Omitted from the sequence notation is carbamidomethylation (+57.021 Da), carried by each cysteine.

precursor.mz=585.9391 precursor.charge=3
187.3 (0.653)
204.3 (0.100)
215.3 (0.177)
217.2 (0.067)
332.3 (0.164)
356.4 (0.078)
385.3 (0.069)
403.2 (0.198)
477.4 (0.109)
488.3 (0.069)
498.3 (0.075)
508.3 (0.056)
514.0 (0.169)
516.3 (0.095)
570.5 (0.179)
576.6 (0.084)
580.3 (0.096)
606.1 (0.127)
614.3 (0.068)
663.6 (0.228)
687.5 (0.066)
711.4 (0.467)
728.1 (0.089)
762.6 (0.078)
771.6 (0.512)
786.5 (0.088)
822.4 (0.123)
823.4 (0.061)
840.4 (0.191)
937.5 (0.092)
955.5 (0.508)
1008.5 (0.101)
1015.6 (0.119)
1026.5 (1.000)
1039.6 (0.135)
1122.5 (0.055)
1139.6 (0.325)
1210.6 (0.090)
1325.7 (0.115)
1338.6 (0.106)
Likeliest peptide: TLSEDALADEPHSADGK
Estimated probability: 0.99
Precursor mass error: -0.2 ppm | Share of listed intensity explained: 83% | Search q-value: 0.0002 | Neutral mass: 1754.795 Da
Annotation:
187.3 (0.653) [a2]
204.3 (0.100) [y2]
215.3 (0.177) [b2]
217.2 (0.067) [unassigned]
332.3 (0.164) [unassigned]
356.4 (0.078) [y7²⁺]
385.3 (0.069) [unassigned]
403.2 (0.198) [a4]
477.4 (0.109) [y5]
488.3 (0.069) [unassigned]
498.3 (0.075) [unassigned]
508.3 (0.056) [unassigned]
514.0 (0.169) [y10²⁺]
516.3 (0.095) [unassigned]
570.5 (0.179) [y11²⁺]
576.6 (0.084) [unassigned]
580.3 (0.096) [precursor-H2O³⁺]
606.1 (0.127) [y12²⁺]
614.3 (0.068) [y6]
663.6 (0.228) [y13²⁺]
687.5 (0.066) [unassigned]
711.4 (0.467) [y7]
728.1 (0.089) [y14²⁺]
762.6 (0.078) [y15-H2O²⁺]
771.6 (0.512) [y15²⁺]
786.5 (0.088) [unassigned]
822.4 (0.123) [y8-H2O]
823.4 (0.061) [y8-H2O isotope]
840.4 (0.191) [y8]
937.5 (0.092) [y9-H2O]
955.5 (0.508) [y9]
1008.5 (0.101) [y10-H2O]
1015.6 (0.119) [unassigned]
1026.5 (1.000) [y10]
1039.6 (0.135) [unassigned]
1122.5 (0.055) [y11-NH3]
1139.6 (0.325) [y11]
1210.6 (0.090) [y12]
1325.7 (0.115) [y13]
1338.6 (0.106) [unassigned]

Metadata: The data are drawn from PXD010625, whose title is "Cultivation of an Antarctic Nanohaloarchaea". Sample details: run type: fraction series; organism: Candidatus Nanohaloarchaeum antarcticus with Halorubrum lacusprofundi (enrichment co-culture); material: cells (whole cell protein extract); extract: SDS-PAGE gel slice, in-gel trypsin digest; fraction: gel slice 95-175 kDa. Digestion protease: trypsin. Acquisition was done on Orbitrap Fusion Lumos. Fragment m/z values are accurate only to about 0.5.